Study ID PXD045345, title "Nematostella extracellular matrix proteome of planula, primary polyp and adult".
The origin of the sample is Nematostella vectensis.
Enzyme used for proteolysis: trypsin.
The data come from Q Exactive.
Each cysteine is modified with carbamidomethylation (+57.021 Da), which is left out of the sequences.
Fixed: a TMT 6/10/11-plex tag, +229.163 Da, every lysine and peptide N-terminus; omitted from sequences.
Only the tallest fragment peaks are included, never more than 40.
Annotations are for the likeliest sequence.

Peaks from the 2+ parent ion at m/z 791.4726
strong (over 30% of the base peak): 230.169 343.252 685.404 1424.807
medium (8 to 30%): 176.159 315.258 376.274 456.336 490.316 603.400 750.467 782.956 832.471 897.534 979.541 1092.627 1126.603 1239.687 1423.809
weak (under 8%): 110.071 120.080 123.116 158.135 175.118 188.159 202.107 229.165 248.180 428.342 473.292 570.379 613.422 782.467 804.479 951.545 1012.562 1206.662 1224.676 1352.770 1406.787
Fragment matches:
y1+ +K	376.274
y2+ +N	490.316
y3+ +L	603.400
y4+ +F	750.467
y5+ +F	897.534
y6+ +D	1012.562
y7+ +N	1126.603
y8+ +L	1239.687
b1+ +I	343.252
b2+ +L	456.336
b3+ +N	570.379
b4+ +D	685.404
b5+ +F	832.471
b6+ +F	979.541
b7+ +L	1092.627
b8+ +N	1206.662
y2-NH3+	473.292
a1+	315.258
a2+	428.342
a5+	804.479
a6+	951.545
p-H2O++	782.467
p-NH3++	782.956
immonium F	120.080
intact tag	230.169
Peptide matches: {"ILNDFFLNK": "very high, 99%"}
Molecular formula: C70[13C]8H122N14[15N]2O18; Monoisotopic mass: 1580.9332 Da; Matched intensity: 80%; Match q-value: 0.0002; From protein: Metaxin 2 (NEMVEDRAFT_v1g126254, A7SPN8); Location: 236-244; Residues whose order the peaks leave open: none